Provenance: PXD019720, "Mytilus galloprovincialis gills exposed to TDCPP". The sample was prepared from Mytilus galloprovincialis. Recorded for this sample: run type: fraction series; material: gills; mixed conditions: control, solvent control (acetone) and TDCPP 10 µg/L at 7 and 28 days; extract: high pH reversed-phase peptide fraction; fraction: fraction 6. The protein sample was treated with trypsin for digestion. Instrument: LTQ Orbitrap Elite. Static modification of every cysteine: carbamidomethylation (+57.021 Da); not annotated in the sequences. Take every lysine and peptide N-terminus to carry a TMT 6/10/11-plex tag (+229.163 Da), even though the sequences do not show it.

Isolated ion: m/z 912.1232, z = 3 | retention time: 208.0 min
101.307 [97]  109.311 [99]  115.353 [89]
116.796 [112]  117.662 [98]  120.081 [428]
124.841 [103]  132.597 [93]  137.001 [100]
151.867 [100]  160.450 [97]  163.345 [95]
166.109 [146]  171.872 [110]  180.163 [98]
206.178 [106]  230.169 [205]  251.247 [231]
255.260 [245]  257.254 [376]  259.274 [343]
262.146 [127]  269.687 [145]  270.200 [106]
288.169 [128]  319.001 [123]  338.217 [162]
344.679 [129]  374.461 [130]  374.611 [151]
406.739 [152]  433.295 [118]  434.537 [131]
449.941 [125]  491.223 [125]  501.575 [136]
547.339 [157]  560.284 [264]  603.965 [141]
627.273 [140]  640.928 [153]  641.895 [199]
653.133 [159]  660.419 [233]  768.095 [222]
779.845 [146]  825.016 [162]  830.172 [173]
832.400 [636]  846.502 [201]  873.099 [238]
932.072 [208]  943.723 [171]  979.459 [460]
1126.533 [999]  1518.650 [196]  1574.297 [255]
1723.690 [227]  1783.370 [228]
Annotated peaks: 433.295 is y2 +GK, 547.339 is y3 +N, 660.419 is y4 +L, 846.502 is y5 +W, 560.284 is b3 +NTN(+0.98), 832.400 is b6 +GSQ, 979.459 is b7 +F, 1126.533 is b8 +F, 120.081 is imm(F), 230.169 is cleaved tag
Call: NTN(+0.98)GSQFFLCTAETSWLNGK
Conf.: favoured
Could also be: N(+0.98)TNGSQFFLCTAETSWLNGK (outside chance)